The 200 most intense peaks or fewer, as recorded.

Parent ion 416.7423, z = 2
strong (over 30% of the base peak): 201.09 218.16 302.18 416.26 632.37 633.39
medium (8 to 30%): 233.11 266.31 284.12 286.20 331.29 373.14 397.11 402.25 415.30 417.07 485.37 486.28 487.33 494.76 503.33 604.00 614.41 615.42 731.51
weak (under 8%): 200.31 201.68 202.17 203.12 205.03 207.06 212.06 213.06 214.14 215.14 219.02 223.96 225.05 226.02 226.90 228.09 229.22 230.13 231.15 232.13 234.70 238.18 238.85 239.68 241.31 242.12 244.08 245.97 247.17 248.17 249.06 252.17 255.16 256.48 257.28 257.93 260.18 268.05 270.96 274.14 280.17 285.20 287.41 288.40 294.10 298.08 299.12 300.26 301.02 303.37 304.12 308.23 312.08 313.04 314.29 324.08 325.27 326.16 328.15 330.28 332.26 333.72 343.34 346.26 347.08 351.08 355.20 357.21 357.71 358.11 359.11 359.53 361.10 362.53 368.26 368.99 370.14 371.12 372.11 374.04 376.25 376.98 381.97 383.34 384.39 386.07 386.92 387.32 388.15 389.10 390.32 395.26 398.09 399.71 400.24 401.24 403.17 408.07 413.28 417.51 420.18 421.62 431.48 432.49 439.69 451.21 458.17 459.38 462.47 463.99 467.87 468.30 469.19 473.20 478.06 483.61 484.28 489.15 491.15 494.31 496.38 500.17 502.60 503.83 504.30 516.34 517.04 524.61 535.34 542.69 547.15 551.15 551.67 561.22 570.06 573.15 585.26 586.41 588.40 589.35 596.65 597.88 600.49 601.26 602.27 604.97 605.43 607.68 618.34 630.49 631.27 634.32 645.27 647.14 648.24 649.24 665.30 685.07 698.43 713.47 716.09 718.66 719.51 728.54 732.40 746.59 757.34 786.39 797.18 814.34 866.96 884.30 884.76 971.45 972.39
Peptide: TVETALAK, 0.99
Calculated monoisotopic mass: 831.4702 Da | Mass error: -0.2 ppm | Explained intensity: 36% | Backbone bonds with an ion: 6 of 7 | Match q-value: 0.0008 | Neutral mass: 831.470 Da
Annotation: 218.16 y2+, 331.29 y3+, 402.25 y4+, 503.33 y5+, 632.37 y6+, 731.51 y7+, 201.09 b2+, 330.28 b3+, 485.37 y5-H2O+, 486.28 y5-NH3+, 614.41 y6-H2O+, 484.28 b5-H2O+, 302.18 a3+, 403.17 y4+ M+1, 487.33 y5-NH3+ M+1, 633.39 y6+ M+1, 732.40 y7+ M+1

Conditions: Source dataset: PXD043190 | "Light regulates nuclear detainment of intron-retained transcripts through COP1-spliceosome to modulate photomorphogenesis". Sample species: Arabidopsis thaliana. Sample conditions: genotype: DCS6 overexpression (YFP tag); treatment: immunoprecipitation bait DCS6 (YFP tag). Enzyme used for proteolysis: trypsin. Measured on Orbitrap Fusion (HCD). Expect fragment mass errors of up to 0.5 m/z.